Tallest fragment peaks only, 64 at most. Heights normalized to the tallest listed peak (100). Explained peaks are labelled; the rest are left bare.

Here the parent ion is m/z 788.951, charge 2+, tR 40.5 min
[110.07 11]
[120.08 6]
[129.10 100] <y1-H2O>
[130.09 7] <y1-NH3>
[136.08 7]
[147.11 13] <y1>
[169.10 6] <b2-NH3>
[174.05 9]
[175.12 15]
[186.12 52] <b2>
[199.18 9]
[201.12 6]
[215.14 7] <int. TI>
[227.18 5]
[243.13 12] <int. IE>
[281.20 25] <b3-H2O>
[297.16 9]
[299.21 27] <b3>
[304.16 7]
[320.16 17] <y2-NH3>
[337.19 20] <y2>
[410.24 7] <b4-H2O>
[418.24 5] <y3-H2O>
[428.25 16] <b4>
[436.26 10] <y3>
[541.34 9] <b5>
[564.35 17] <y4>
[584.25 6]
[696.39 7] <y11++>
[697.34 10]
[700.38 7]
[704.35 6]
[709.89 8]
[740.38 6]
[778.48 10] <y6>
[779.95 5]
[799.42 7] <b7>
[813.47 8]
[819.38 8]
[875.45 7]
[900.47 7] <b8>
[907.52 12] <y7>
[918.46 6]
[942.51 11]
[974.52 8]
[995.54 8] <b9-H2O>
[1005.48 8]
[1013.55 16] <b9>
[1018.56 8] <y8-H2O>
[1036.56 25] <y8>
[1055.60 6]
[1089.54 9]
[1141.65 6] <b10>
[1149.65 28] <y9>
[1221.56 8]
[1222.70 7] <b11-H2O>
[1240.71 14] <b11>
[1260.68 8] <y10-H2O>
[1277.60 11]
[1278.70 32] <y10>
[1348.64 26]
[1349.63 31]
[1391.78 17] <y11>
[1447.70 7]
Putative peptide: GKIELEETIKVW[+3.9949]K, 0.90
Mods: oxidation to kynurenine on W12
Formula: C72H121N17O22
Theoretical neutral mass: 1575.8872 Da
Intensity explained: 66%
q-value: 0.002
Neutral mass: 1575.887 Da
Order not shown by the fragments: G1-K2

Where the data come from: The sample material stems from Homo sapiens. Sample details: material: right atrium biopsy; clinical group: mitral valve regurgitation; fraction: 12. Protease: trypsin. Mass spectrometer Q Exactive, fragmentation HCD.